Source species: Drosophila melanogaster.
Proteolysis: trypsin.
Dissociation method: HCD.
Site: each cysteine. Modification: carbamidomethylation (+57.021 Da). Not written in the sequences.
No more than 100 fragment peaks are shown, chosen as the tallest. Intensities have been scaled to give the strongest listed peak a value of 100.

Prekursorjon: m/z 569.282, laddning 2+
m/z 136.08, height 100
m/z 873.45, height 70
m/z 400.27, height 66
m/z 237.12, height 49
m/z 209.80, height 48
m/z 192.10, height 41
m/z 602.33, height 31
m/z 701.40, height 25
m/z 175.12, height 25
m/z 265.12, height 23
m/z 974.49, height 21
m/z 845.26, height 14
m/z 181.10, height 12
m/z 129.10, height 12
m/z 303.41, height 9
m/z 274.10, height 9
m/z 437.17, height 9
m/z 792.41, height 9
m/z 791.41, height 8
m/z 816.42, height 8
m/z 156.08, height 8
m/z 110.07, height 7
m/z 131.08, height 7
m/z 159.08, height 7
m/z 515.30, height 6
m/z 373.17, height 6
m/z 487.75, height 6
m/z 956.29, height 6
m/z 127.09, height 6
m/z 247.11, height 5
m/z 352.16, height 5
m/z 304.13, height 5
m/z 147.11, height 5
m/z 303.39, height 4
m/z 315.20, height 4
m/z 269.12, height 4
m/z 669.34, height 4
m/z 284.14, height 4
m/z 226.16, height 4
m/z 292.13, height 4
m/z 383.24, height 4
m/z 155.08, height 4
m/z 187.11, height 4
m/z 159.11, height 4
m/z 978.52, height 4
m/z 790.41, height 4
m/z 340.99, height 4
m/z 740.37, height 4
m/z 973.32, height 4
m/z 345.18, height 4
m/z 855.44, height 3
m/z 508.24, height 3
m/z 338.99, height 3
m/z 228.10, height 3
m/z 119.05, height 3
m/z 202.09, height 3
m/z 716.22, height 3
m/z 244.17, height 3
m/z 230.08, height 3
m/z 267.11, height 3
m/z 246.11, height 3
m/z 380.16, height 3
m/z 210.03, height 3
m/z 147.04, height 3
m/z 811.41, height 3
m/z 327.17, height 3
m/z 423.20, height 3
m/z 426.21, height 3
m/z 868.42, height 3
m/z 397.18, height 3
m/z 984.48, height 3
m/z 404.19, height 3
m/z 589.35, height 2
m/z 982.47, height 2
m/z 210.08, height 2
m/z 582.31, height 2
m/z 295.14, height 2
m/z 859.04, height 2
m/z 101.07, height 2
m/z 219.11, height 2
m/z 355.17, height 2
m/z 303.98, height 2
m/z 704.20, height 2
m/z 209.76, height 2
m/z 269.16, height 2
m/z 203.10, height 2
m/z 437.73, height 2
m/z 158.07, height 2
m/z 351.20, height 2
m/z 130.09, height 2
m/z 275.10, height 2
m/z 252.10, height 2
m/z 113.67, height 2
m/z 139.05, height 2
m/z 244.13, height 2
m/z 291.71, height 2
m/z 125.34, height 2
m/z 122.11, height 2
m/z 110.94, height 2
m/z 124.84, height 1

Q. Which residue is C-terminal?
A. Arginine (R)

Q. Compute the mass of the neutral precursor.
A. Result 1136.549 Da; calc: (m/z − 1.00728) × 2.

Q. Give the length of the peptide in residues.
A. 10 residues.

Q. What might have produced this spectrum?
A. YTGDVSDPKR - 0.99

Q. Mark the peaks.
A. 131.08 = TG-CO internal, 136.08 = Y immonium, 159.08 = TG internal, 159.11 = VS-CO internal, 175.12 = y1, 187.11 = VS internal, 226.16 = PK internal, 237.12 = a2, 247.11 = b2-H2O, 265.12 = b2, 274.10 = TGD internal, 304.13 = b3-H2O, 351.20 = y6(2+), 373.17 = TGDV internal, 383.24 = y3-NH3, 400.27 = y3, 437.17 = b4, 487.75 = y9(2+), 515.30 = y4, 602.33 = y5, 701.40 = y6, 816.42 = y7, 855.44 = y8-H2O, 873.45 = y8, 974.49 = y9

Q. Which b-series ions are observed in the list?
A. b2 and b4.

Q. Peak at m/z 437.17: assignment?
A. The ion b4 gives the peak at m/z 437.17; it corresponds to the first 4 residues (YTGD), charge 1+.

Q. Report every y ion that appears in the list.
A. y1, y3, y4, y5, y6, y7, y8 and y9.

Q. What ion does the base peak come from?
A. m/z 136.08 is due to Y immonium, that is, the immonium ion of tyrosine.